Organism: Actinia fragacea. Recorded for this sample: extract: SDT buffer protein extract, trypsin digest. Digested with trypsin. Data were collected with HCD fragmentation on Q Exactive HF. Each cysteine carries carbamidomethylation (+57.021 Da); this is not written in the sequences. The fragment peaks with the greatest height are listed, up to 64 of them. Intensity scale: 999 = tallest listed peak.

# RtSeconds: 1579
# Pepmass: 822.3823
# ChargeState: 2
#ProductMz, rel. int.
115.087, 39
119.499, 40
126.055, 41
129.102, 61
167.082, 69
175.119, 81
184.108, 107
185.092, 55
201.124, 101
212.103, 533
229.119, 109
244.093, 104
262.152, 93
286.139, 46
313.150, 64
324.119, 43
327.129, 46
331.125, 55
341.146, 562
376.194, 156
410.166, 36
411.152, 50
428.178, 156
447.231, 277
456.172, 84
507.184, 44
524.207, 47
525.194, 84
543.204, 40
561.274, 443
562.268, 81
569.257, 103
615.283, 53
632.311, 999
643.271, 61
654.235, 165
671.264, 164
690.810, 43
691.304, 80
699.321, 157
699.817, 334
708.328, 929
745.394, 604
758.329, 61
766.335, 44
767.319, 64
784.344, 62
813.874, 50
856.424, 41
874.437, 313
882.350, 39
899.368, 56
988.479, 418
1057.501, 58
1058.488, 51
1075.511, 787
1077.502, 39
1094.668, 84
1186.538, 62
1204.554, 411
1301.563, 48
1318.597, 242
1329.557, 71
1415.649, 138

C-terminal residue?
R (arginine).

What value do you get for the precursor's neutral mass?
1642.750 Da, calculated as (m/z − 1.00728) × 2.

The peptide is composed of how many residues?
Its length is 15 residues.

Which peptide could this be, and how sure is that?
LDPNESNEIANANSR (almost certain, 99%)

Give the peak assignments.
632.311 y6
708.328 y13++
1075.511 y10
745.394 y7
341.146 int. PNE
212.103 int. PN
561.274 y5
988.479 y9
1204.554 y11
699.817 y13-NH3++
874.437 y8
447.231 y4
1318.597 y12
671.264 int. PNESNE
699.321 y13-H2O++
376.194 y3
428.178 int. PNES
1415.649 y13
229.119 b2
184.108 int. PN-CO
244.093 int. NE
569.257 b5
201.124 a2
262.152 y2
456.172 int. DPNE
175.119 y1
1186.538 y11-H2O
1057.501 y10-H2O
899.368 b8
331.125 int. NES
615.283 y6-NH3
1058.488 y10-NH3
813.874 p-NH3++
1301.563 y12-NH3
327.129 int. DPN
856.424 y8-H2O
882.350 b8-NH3

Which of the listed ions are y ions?
y1, y2, y3, y4, y5, y6, y7, y8, y9, y10, y11, y12 and y13.

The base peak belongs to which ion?
You are looking at y6 at m/z 632.311, which corresponds to the last 6 residues (ANANSR), charge 1+.